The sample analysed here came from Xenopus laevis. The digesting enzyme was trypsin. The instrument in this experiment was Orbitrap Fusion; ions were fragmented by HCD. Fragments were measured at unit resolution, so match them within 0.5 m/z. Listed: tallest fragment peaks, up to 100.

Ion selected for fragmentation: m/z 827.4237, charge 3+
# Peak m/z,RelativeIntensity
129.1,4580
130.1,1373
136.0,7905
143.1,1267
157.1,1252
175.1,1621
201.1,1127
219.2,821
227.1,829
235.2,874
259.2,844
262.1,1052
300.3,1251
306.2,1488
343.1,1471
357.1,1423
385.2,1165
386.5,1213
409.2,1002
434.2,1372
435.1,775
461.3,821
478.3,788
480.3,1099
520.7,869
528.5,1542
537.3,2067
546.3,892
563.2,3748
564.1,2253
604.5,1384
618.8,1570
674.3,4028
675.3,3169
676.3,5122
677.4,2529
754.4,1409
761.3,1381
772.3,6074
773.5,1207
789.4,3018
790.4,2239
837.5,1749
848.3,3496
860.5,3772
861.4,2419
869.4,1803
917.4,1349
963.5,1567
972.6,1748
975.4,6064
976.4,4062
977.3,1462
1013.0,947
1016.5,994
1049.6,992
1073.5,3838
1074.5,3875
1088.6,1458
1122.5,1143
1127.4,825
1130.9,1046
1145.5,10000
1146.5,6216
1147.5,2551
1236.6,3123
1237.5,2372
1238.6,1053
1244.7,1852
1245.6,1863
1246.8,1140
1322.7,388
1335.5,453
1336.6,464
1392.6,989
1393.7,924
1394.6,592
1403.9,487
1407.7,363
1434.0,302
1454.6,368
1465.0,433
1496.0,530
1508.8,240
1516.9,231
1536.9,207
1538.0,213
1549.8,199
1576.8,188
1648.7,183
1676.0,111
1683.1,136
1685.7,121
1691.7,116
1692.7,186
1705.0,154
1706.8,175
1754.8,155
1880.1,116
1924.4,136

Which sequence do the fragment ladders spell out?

The neutral mass calculated from the precursor m/z 827.4237 and charge 3+ is 2479.249 Da.

From a start of water plus a proton (19.018), the y ions read from the C-terminal end:
y1 175.1: +156.1 = R
y2 306.2: +131.1 = M
y3 434.2: +128.0 = K/Q
y4 563.2: +129.0 = E
y5 676.3: +113.1 = L/I
y6 789.4: +113.1 = L/I
y7 860.5: +71.1 = A
y8 975.4: +114.9 = D
y9 1088.6: +113.2 = L/I
y10 1145.5: +56.9 = G
y11 1244.7: +99.2 = V
y12 1407.7: +163.0 = Y
MH+ minus the last y ion: 1072.6 = residues not identified by this step

The b series is read from the N-terminus and starts from a proton (1.007):
b? 157.1: +156.1 = possibly R, or G + V
b? 343.1: +186.0 = possibly W, or A + D, or E + G, or S + V
b? 869.4: +526.3 = residues not identified by this step
b? 1016.5: +147.1 = F
b? 1073.5: +57.0 = G
b? 1236.6: +163.1 = Y
b? 1335.5: +98.9 = V
b? 1392.6: +57.1 = G
b? 1691.7: +299.1 = possibly L/I + W

Reading, N- to C-terminus: [gap 156.1][gap 186.0][gap 526.3]FGYVGLDALLE(K/Q)MR (unresolved stretches are given as masses). L is written for L/I.

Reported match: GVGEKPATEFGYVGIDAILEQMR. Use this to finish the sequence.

The gap of 156.1 is GV, calculated 156.090.
The gap of 186.0 is GE, calculated 186.064.
The gap of 526.3 is KPATE, calculated 526.275.
Its calculated mass is 2479.242 Da, and the precursor gives 2479.249.

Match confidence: confident
Ions assigned: 1145.5 is y10; 136.0 is imm. Y; 1146.5 is y10 M+1; 772.3 is y6-17; 975.4 is y8; 676.3 is y5; 129.1 is a2; 976.4 is y8 M+1; 1073.5 is b11; 860.5 is y7; 563.2 is y4; 1236.6 is b12; 789.4 is y6; 677.4 is y5 M+1; 861.4 is y7 M+1; 1237.5 is b12 M+1; 537.3 is b11^2; 1244.7 is y11; 869.4 is b9; 837.5 is b17-18^2; 175.1 is y1; 618.8 is b12^2; 306.2 is y2; 343.1 is b4; 1088.6 is y9; 434.2 is y3; 157.1 is b2; 773.5 is y6-17 M+1; 1016.5 is b10; 1392.6 is b14; 1393.7 is b14 M+1; 1336.6 is b13 M+1; 1335.5 is b13; 1407.7 is y12; 1691.7 is b17